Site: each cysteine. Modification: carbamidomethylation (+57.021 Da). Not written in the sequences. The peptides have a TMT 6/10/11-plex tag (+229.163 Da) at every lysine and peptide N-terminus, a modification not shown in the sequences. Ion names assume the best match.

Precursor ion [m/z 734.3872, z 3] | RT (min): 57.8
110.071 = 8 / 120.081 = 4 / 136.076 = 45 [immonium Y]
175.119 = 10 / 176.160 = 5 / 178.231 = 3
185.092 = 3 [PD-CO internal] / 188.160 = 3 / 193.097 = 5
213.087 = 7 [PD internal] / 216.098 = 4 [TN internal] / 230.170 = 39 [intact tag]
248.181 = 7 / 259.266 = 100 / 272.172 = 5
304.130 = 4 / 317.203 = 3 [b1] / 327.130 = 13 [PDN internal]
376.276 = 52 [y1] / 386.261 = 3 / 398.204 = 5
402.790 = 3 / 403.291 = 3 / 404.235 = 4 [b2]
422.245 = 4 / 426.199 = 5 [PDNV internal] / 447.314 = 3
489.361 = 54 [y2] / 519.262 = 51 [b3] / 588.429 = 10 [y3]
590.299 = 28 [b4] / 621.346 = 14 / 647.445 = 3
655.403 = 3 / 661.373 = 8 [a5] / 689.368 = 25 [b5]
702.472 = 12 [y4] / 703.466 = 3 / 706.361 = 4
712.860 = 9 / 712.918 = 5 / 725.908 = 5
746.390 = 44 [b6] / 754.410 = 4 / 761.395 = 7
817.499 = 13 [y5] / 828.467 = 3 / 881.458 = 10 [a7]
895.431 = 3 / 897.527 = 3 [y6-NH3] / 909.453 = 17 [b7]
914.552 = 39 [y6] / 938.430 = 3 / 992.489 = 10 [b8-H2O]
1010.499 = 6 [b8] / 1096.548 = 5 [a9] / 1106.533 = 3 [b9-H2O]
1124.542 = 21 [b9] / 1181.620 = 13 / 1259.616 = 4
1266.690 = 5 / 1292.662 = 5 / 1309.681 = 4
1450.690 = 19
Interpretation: SSN[+0.9840]AVGYTNYPDNVIK [0.99]
Modified residues: deamidation on N3; Formula: C92[13C]8H155N21[15N]2O32; Calculated monoisotopic mass: 2200.1418 Da; Mass error: -0.9 ppm; Matched intensity: 65%; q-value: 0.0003; Protein match: Pyruvate carboxylase (pyc, Q9KWU4); Precursor neutral mass: 2200.140 Da

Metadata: Sample organism: Bacillus subtilis PY79. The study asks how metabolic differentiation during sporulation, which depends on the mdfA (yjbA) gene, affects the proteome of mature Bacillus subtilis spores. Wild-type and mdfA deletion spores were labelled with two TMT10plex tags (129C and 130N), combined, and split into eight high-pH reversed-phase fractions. The sample: strain: PY79; material: mature spores; extract: high pH reversed-phase peptide fraction; fraction: 2. Peptides were produced with trypsin as the protease. Data acquired on Orbitrap Fusion.